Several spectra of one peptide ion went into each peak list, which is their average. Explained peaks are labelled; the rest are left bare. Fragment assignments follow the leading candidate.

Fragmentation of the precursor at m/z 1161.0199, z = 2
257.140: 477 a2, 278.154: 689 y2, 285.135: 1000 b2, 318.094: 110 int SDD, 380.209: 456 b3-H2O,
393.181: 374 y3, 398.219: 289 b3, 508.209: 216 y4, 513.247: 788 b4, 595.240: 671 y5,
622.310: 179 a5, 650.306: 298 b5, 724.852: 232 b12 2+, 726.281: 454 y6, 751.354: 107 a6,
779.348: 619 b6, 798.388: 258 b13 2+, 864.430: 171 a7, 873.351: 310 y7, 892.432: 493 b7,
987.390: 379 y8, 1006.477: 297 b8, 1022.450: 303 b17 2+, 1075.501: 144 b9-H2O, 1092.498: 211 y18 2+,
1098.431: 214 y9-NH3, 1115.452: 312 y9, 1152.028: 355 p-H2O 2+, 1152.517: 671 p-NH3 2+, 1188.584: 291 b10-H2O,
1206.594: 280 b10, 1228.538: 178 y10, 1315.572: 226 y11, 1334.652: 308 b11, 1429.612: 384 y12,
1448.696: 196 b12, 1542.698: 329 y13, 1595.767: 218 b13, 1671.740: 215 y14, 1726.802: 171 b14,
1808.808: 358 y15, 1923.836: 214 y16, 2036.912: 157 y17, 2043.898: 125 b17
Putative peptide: HFIDHEINSIQNFMSDDMK
P(correct): 99%
Molecular formula: C100H149N27O33S2 | Share of listed intensity explained: 100% | Protein: S-adenosylmethionine decarboxylase proenzyme (speD, P0A7F6) | Location: 179-197 | Taxon: Escherichia coli | Residues whose order the peaks leave open: M18-K19

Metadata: Source organism: Escherichia coli. Fragmented using HCD.